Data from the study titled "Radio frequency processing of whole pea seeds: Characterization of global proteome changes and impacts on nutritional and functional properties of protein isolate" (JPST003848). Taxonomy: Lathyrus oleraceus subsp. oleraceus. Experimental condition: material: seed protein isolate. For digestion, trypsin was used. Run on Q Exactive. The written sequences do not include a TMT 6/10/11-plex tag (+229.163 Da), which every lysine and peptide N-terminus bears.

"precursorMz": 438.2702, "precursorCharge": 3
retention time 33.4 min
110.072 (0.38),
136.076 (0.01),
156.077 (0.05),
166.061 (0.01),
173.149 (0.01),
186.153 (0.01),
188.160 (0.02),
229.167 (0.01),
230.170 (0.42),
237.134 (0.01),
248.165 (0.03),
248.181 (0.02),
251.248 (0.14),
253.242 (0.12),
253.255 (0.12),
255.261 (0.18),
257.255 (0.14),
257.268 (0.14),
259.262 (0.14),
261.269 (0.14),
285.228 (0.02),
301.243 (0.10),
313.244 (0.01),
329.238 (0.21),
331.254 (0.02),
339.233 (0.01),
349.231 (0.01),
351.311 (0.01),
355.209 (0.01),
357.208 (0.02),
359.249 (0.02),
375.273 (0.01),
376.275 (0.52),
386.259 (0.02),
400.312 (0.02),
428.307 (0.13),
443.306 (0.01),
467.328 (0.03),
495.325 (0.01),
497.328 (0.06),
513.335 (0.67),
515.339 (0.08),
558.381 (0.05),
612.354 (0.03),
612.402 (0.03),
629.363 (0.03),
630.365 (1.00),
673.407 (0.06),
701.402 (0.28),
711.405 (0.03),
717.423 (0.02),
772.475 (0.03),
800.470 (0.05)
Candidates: {"VVSDAVHK": "near certain"}
Calculated monoisotopic mass: 1311.7916 Da | Error: -2.2 ppm | Explained intensity: 71% | Bonds covered: 7 of 7 | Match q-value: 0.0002 | Order taken from the database: none
Peak assignments:
110.072 (0.38) (Imm-H),
136.076 (0.01) (?),
156.077 (0.05) (?),
166.061 (0.01) (?),
173.149 (0.01) (?),
186.153 (0.01) (?),
188.160 (0.02) (?),
229.167 (0.01) (?),
230.170 (0.42) (cleaved tag),
237.134 (0.01) (int. VH),
248.165 (0.03) (?),
248.181 (0.02) (?),
251.248 (0.14) (?),
253.242 (0.12) (?),
253.255 (0.12) (?),
255.261 (0.18) (?),
257.255 (0.14) (?),
257.268 (0.14) (?),
259.262 (0.14) (?),
261.269 (0.14) (?),
285.228 (0.02) (?),
301.243 (0.10) (a1),
313.244 (0.01) (?),
329.238 (0.21) (b1),
331.254 (0.02) (?),
339.233 (0.01) (?),
349.231 (0.01) (?),
351.311 (0.01) (?),
355.209 (0.01) (?),
357.208 (0.02) (?),
359.249 (0.02) (y1-NH3),
375.273 (0.01) (?),
376.275 (0.52) (y1),
386.259 (0.02) (?),
400.312 (0.02) (a2),
428.307 (0.13) (b2),
443.306 (0.01) (?),
467.328 (0.03) (?),
495.325 (0.01) (y2-H2O),
497.328 (0.06) (b3-H2O),
513.335 (0.67) (y2),
515.339 (0.08) (b3),
558.381 (0.05) (?),
612.354 (0.03) (b4-H2O),
612.402 (0.03) (y3),
629.363 (0.03) (?),
630.365 (1.00) (b4),
673.407 (0.06) (a5),
701.402 (0.28) (b5),
711.405 (0.03) (?),
717.423 (0.02) (?),
772.475 (0.03) (a6),
800.470 (0.05) (b6)